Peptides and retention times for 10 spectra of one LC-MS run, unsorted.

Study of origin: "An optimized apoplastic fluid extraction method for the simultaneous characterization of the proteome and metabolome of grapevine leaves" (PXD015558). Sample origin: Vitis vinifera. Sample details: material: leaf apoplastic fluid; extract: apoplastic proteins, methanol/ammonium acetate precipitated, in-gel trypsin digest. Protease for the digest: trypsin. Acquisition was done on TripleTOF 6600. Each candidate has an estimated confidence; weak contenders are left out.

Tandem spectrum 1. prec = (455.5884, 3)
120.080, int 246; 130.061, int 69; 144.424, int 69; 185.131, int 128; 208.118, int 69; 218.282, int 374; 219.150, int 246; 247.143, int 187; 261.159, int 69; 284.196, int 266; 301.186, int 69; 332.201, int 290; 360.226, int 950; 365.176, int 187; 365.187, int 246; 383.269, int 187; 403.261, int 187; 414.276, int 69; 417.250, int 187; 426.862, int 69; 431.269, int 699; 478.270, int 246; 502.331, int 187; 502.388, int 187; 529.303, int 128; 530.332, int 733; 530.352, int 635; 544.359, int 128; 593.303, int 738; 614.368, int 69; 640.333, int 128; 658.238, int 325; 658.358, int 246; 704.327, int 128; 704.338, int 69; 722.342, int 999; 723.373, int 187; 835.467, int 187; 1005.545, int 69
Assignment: VFLAVIEDLM[Oxidation]AK (confidence 99%)
Identified fragments: 120.080 [Imm-F], 185.131 [internal-LA], 219.150 [a2], 247.143 [b2], 261.159 [internal-FL], 284.196 [internal-LAV], 301.186 [y3-CH4SO], 332.201 [internal-FLA], 360.226 [b3], 365.187 [y3], 414.276 [y4-CH4SO], 431.269 [b4], 478.270 [y4], 529.303 [y5-CH4SO], 530.332 [b5], 593.303 [y5], 704.327 [y6-H2O], 722.342 [y6], 1005.545 [y9]
RT: 57.5 min

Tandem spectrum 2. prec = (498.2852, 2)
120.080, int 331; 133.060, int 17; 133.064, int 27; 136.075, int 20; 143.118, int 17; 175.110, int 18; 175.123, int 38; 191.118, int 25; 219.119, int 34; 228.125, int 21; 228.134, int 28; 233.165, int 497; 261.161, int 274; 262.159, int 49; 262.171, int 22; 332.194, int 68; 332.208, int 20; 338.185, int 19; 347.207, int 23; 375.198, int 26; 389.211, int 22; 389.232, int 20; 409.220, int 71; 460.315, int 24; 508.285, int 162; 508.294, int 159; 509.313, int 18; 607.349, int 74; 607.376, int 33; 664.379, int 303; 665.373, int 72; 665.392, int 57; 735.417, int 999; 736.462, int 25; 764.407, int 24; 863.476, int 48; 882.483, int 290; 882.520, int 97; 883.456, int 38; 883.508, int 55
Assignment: IFAGVVAYR (confidence 99%)
Identified fragments: 120.080 [Imm-F], 136.075 [Imm-Y], 175.123 [y1], 228.134 [internal-AGV], 233.165 [a2], 261.161 [b2], 262.159 [b2 13C], 332.194 [b3], 338.185 [y2], 375.198 [internal-FAGV], 389.211 [b4], 409.220 [y3], 508.285 [y4], 607.349 [y5], 664.379 [y6], 665.373 [y6 13C], 665.392 [y6 13C], 735.417 [y7], 882.483 [y8]
RT: 36.4 min

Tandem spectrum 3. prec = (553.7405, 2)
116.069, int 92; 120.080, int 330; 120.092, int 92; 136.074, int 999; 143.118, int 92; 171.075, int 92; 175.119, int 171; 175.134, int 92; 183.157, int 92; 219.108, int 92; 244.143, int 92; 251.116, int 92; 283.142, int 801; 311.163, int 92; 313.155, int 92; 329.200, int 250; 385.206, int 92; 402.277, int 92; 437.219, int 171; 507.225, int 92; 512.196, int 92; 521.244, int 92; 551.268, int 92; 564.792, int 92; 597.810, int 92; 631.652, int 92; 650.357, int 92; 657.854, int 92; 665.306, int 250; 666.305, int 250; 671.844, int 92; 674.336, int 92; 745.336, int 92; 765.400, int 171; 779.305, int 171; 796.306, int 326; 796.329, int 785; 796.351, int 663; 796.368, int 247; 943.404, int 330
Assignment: YFMNNFDR (confidence 99%)
Identified fragments: 120.080 [Imm-F], 136.074 [Imm-Y], 175.119 [y1], 283.142 [a2], 437.219 [y3], 551.268 [y4], 665.306 [y5], 779.305 [y6-NH3], 796.351 [y6], 943.404 [y7]
RT: 35.9 min

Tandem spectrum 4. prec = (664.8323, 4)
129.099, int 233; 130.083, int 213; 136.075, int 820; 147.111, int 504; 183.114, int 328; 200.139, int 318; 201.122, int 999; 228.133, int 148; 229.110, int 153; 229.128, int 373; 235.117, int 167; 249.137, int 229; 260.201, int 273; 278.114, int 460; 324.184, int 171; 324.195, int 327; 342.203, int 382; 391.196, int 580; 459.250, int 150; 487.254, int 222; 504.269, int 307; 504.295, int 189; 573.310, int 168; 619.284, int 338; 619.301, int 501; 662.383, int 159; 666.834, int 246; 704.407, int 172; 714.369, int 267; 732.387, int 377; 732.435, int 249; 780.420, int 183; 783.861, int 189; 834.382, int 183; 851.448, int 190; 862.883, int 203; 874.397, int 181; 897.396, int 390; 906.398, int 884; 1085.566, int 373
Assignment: EVLYNIISGTSM[Oxidation]SC[Carbamidomethyl]PHASGAAAYIK (confidence 90%)
Identified fragments: 129.099 [y1-H2O], 130.083 [y1-NH3], 136.075 [Imm-Y], 147.111 [y1], 200.139 [internal-NI-CO], 201.122 [a2], 228.133 [internal-NI], 229.110 [b2], 235.117 [internal-PH], 260.201 [y2], 278.114 [internal-YN], 324.195 [b3-H2O], 342.203 [b3], 391.196 [internal-LYN], 487.254 [b4-H2O], 619.301 [b5], 666.834 [y13++], 714.369 [b6-H2O], 732.387 [b6], 780.420 [y8], 783.861 [y15++], 834.382 [y16++], 851.448 [y9], 862.883 [y17++], 874.397 [y18-CH4SO++], 897.396 [y18-H2O++], 906.398 [y18++], 1085.566 [y11]
RT: 45.3 min

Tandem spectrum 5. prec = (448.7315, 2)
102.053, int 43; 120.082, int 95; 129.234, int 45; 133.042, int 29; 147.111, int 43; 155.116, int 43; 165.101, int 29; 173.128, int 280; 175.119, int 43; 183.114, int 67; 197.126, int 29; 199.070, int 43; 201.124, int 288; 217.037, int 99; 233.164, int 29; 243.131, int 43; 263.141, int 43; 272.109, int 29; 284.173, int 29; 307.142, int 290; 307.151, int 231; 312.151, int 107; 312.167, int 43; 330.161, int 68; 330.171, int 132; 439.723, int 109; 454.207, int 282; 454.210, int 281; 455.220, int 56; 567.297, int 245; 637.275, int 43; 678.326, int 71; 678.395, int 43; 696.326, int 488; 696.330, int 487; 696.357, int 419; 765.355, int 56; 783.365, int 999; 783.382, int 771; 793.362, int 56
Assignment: LSELFC[Carbamidomethyl]K (confidence 99%)
Identified fragments: 102.053 [Imm-E], 120.082 [Imm-F], 133.042 [Imm-C(cam)], 147.111 [y1], 173.128 [a2], 183.114 [b2-H2O], 201.124 [b2], 243.131 [internal-EL], 307.142 [y2], 312.151 [b3-H2O], 330.161 [b3], 439.723 [precursor-H2O++], 454.210 [y3], 455.220 [y3 13C], 567.297 [y4], 678.326 [y5-H2O], 696.330 [y5], 765.355 [y6-H2O], 783.365 [y6]
RT: 30.4 min

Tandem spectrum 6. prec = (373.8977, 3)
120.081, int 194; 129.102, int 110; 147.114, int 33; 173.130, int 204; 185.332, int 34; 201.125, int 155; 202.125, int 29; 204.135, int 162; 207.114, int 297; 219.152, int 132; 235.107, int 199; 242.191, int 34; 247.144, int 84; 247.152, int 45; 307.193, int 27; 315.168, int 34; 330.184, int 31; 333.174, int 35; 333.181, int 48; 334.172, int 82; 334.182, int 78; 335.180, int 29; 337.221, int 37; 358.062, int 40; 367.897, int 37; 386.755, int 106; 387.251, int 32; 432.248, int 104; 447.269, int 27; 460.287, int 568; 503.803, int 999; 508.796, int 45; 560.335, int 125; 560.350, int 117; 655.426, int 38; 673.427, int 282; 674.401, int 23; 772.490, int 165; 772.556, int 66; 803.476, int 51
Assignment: LSFVLKVEGK (confidence 99%)
Identified fragments: 120.081 [Imm-F], 129.102 [y1-H2O], 147.114 [y1], 173.130 [a2], 201.125 [b2], 202.125 [b2 13C], 204.135 [y2], 207.114 [internal-SF-CO], 219.152 [internal-FV-CO], 235.107 [internal-SF], 242.191 [internal-LK], 247.144 [internal-FV], 307.193 [y8+++], 315.168 [y3-H2O], 330.184 [b3-H2O], 333.174 [y3], 334.182 [internal-SFV], 335.180 [internal-SFV 13C], 337.221 [y6++], 367.897 [precursor-H2O+++], 386.755 [y7++], 387.251 [y7++ 13C], 432.248 [y4], 447.269 [b4], 460.287 [y8++], 503.803 [y9++], 560.335 [y5], 560.350 [b5], 655.426 [y6-H2O], 673.427 [y6], 772.490 [y7]
RT: 35.9 min

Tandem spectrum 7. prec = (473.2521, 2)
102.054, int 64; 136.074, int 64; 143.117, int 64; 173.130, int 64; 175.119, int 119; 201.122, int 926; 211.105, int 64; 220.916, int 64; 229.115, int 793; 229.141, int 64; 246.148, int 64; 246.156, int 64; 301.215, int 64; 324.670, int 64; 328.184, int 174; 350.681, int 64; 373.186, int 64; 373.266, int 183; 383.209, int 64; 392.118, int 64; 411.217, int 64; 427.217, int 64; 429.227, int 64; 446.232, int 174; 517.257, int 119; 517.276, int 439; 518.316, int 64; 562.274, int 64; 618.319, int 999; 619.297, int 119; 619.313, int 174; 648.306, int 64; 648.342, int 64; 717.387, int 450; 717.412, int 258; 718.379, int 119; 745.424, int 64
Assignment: DLVTAAEAR (confidence 99%)
Identified fragments: 102.054 [Imm-E], 175.119 [y1], 201.122 [a2], 211.105 [b2-H2O], 229.115 [b2], 246.156 [y2], 328.184 [b3], 350.681 [y7-NH3++], 411.217 [b4-H2O], 429.227 [b4], 446.232 [y4], 517.276 [y5], 618.319 [y6], 619.313 [y6 13C], 717.387 [y7], 718.379 [y7 13C]
RT: 27.7 min

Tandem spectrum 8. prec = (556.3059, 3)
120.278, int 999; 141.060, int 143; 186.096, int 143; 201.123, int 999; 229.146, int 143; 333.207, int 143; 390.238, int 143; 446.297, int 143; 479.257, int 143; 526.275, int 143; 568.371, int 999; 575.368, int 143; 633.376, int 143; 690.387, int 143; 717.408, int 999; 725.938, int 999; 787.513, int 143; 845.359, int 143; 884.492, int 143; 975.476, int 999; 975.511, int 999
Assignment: ESANIDHLLVELVSK (confidence 99%)
Identified fragments: 333.207 [y3], 446.297 [y4], 479.257 [internal-IDHL], 633.376 [y11++], 690.387 [y12++], 717.408 [b13++], 725.938 [y13++], 787.513 [y7], 975.476 [b9-H2O]
RT: 56.6 min

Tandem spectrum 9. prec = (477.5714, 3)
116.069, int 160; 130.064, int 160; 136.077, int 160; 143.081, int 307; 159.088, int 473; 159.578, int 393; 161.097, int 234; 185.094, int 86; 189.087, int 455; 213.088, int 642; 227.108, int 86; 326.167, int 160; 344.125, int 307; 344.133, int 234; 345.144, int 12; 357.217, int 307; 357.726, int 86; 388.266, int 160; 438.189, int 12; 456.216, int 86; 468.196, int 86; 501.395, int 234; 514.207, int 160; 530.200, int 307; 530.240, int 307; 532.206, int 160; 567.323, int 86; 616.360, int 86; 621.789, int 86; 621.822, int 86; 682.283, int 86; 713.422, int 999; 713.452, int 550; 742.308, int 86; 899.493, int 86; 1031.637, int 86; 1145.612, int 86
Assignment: STPDMWPDLIQK (confidence 99%)
Identified fragments: 161.097 [a2], 189.087 [b2], 326.167 [internal-PDL], 344.125 [internal-PDM], 357.217 [y6++], 388.266 [y3], 514.207 [b5-H2O], 532.206 [b5], 567.323 [internal-PDLIQ], 616.360 [y5], 621.822 [y10++], 713.422 [y6], 899.493 [y7], 1145.612 [y9]
RT: 48.6 min

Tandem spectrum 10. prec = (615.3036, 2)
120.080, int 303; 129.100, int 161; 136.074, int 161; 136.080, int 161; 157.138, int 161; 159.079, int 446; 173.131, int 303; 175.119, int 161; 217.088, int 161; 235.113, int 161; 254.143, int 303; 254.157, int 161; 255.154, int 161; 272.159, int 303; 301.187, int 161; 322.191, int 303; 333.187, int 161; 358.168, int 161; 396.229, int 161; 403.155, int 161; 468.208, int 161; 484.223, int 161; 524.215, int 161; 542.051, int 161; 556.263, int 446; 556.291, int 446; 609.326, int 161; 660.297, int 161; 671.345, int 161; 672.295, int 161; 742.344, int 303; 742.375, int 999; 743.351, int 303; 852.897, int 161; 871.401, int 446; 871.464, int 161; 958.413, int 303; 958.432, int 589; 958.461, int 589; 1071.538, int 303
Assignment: ASLSEWAYFR (confidence 99%)
Identified fragments: 120.080 [Imm-F], 136.074 [Imm-Y], 159.079 [b2], 175.119 [y1], 235.113 [internal-AY], 254.143 [b3-H2O], 272.159 [b3], 322.191 [y2], 468.208 [y3-NH3], 556.291 [y4], 742.375 [y5], 871.401 [y6], 958.432 [y7], 1071.538 [y8]
RT: 48.2 min